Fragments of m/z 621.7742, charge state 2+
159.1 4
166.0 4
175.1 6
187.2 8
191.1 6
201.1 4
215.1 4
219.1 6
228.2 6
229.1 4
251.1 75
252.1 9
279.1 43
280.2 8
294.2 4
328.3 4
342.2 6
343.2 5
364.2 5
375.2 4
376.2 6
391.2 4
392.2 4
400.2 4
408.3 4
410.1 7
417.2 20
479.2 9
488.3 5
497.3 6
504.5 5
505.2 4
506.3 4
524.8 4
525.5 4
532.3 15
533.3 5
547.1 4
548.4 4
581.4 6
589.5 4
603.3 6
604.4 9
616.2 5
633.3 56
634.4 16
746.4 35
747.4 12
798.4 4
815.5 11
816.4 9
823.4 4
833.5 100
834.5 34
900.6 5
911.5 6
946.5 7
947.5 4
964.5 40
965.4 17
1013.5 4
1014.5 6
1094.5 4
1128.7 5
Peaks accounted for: 175.1 y(1), 417.2 y(3), 532.3 y(4), 633.3 y(5), 746.4 y(6), 833.5 y(7), 964.5 y(8), 279.1 b(2), 410.1 b(3), 497.3 b(4), 400.2 y(3)-NH3, 616.2 y(5)-NH3, 815.5 y(7)-H2O, 946.5 y(8)-H2O, 392.2 b(3)-H2O, 479.2 b(4)-H2O, 251.1 a(2), 533.3 y(4) M+1, 634.4 y(5) M+1, 747.4 y(6) M+1, 834.5 y(7) M+1, 965.4 y(8) M+1
Ranking:
1) DYMSLTDNQR (99%)
Modifications: none; Molecular formula: C50H79N15O20S; Calculated mass: 1241.5347 Da; Share of listed intensity explained: 71%; Backbone bonds with an ion: 7 of 9; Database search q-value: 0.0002; Measured neutral mass: 1241.534 Da; Residues the ladder does not order: D1-Y2, N8-Q9

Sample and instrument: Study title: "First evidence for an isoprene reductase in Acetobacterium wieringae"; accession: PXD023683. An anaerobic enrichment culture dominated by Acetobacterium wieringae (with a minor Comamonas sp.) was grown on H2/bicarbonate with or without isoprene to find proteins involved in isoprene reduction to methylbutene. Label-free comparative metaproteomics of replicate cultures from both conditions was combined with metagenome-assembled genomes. Sample details: organism: enrichment culture (Acetobacterium wieringae and Comamonas sp.); material: cells; medium: H2/bicarbonate minimal medium; treatment: no isoprene; time: 10 days. Digestion enzyme: trypsin. Precursors were fragmented using HCD; instrument: Orbitrap Fusion Lumos. Expect fragment mass errors of up to 0.5 m/z.